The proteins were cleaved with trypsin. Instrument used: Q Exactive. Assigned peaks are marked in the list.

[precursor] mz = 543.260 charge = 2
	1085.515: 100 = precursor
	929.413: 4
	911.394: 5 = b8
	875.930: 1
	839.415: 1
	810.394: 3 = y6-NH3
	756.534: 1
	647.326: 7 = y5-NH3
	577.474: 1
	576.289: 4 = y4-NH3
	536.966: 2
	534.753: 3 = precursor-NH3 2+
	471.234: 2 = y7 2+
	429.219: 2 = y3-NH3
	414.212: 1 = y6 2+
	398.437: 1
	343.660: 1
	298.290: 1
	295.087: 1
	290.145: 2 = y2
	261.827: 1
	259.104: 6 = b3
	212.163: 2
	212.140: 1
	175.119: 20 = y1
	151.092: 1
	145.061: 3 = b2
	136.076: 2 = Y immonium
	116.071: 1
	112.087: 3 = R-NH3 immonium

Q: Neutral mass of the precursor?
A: Multiplying (m/z − 1.00728) by 2 gives a neutral mass of 1084.505 Da.

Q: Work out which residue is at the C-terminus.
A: Arginine (R)

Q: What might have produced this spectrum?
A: SGNYAFRDR
Probability: 0.99

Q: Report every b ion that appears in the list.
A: b2, b3 and b8.

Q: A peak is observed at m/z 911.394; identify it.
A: m/z 911.394 is identified as b8, representing the first 8 residues (SGNYAFRD), charge 1+.